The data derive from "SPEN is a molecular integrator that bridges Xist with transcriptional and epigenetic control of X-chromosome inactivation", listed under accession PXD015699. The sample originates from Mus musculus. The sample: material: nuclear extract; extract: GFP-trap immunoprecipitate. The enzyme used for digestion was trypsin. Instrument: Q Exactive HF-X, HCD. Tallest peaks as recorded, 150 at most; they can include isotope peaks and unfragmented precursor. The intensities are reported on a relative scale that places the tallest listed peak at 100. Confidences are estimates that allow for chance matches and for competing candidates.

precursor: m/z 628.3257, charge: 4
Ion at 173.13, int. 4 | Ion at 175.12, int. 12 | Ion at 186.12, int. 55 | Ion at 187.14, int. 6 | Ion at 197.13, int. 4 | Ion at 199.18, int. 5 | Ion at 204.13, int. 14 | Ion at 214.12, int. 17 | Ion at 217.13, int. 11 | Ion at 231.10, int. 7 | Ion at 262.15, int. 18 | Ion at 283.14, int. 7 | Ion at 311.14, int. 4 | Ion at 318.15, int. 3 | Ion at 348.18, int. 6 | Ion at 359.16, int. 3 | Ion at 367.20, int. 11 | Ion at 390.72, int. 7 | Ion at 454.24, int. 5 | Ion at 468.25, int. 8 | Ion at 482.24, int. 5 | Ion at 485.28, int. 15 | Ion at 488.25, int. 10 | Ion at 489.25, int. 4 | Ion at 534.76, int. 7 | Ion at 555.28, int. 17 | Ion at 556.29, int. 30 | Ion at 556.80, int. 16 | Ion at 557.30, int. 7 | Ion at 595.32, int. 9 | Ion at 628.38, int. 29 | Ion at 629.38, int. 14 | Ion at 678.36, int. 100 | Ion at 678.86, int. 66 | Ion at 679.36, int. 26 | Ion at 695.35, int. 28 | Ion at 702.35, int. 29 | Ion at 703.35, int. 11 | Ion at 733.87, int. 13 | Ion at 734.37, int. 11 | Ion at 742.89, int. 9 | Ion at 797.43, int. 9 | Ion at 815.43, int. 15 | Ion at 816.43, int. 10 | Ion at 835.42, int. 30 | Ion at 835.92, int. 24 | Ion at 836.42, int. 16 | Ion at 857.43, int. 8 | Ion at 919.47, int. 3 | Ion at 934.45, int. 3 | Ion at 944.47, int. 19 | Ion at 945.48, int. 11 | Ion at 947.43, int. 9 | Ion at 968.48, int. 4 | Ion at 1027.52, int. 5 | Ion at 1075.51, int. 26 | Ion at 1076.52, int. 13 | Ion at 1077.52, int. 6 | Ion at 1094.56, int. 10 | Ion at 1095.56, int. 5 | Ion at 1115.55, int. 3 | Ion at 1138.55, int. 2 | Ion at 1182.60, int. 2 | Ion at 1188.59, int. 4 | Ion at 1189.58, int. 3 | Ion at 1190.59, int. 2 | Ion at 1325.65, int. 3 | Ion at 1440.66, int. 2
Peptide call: QLHGFTITEQPFPLQREPESR
Confidence in the match: 90%
Could also be: none
Modified residues: none | Chemical formula: C112H172N32O34 | Monoisotopic mass: 2509.2714 Da | Error: +0.9 ppm | Matched intensity: 40% | Bonds covered: 7 of 20 | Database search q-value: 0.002 | Taxon: Mus musculus | Observed mass: 2509.274 Da | Residues the ladder does not order: Q1-I7, T8-E9, P11-F12, P13-E17, P18-E19
Peak labels: 175.12 (y1); 262.15 (y2); 283.14 (b5-H2O(2+)); 359.16 (internal TEQ); 488.25 (y4); 489.25 (y4 isotope); 556.29 (y9(2+)); 556.80 (y9(2+) isotope); 557.30 (y9(2+) 2nd isotope); 678.36 (y11(2+)); 678.86 (y11(2+) isotope); 679.36 (y11(2+) 2nd isotope); 733.87 (y12-NH3(2+)); 734.37 (y12-NH3(2+) isotope); 797.43 (b7); 857.43 (y14(2+)); 1027.52 (b9); 1094.56 (y9-NH3); 1095.56 (y9-NH3 isotope); 1138.55 (b10-NH3); 1182.60 (y20-H2O(2+))
Likely co-fragmented peptide: NVTKDHIMEIFSTYGK, charge 3, m/z 628.32; its peaks: 204.13 (y2); 214.12 (b2); 367.20 (y3); 468.25 (y4); 555.28 (y5); 695.35 (b6); 702.35 (y6); 815.43 (y7); 944.47 (y8); 1075.51 (y9); 1188.59 (y10); 1325.65 (y11)